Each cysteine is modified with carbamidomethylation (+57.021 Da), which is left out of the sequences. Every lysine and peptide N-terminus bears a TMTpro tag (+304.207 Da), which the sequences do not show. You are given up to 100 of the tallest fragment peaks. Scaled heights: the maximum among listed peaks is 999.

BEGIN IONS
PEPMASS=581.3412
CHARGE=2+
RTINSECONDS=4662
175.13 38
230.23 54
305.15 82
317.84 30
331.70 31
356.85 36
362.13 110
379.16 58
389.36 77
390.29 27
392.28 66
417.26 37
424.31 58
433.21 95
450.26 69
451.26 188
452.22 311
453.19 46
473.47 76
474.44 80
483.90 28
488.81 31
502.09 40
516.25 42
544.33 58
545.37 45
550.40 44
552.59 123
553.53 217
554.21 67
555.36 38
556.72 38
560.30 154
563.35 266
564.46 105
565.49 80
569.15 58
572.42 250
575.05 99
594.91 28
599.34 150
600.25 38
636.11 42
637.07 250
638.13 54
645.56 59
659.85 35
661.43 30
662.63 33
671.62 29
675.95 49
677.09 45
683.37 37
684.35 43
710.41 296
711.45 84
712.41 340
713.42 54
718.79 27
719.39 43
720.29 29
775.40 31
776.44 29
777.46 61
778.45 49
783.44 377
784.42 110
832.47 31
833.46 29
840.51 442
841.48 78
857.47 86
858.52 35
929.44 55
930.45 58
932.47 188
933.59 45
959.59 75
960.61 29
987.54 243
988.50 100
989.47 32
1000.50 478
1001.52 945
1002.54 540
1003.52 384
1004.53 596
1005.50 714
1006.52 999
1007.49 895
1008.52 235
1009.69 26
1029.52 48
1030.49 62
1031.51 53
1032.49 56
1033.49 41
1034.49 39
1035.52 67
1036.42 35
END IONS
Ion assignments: 175.13 -> y1, 305.15 -> y2-NH3, 362.13 -> y3-NH3, 379.16 -> y3, 424.31 -> a1, 433.21 -> y4-NH3, 450.26 -> y4, 452.22 -> b1, 453.19 -> b1+i, 563.35 -> y5, 564.46 -> y5+i, 572.42 -> p-H2O^2, 599.34 -> b2, 600.25 -> b2+i, 684.35 -> a3, 710.41 -> y6, 711.45 -> y6+i, 712.41 -> b3, 713.42 -> b3+i, 783.44 -> b4, 784.42 -> b4+i, 840.51 -> b5, 841.48 -> b5+i, 959.59 -> a6, 987.54 -> b6, 988.50 -> b6+i
Proposed peptides: {"FFIAGFR": "high"}
Modifications: only the fixed ones
Elemental formula: C52[13C]7H85N11[15N]2O11
Mass error: +1.0 ppm
Explained intensity: 29%
Backbone bonds with an ion: 6 of 6
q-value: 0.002
Protein: MAGUK p55 subfamily member 4 (MPP4, Q96JB8)
Position in protein: 374-380
Protein's organism: Homo sapiens
Neutral mass: 1160.668 Da
Order taken from the database: none

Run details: Source organism: Homo sapiens. Experimental condition: material: retina (macular punch inferior to fovea); mixed in multiplex: post-mortem interval 12 h and 18 h, 7 donors; fraction: high pH fraction 35% acetonitrile. The digest was prepared with trypsin. How were the spectra acquired? On Orbitrap Eclipse, using CID. The fragment scans are low resolution (about ±0.5 m/z).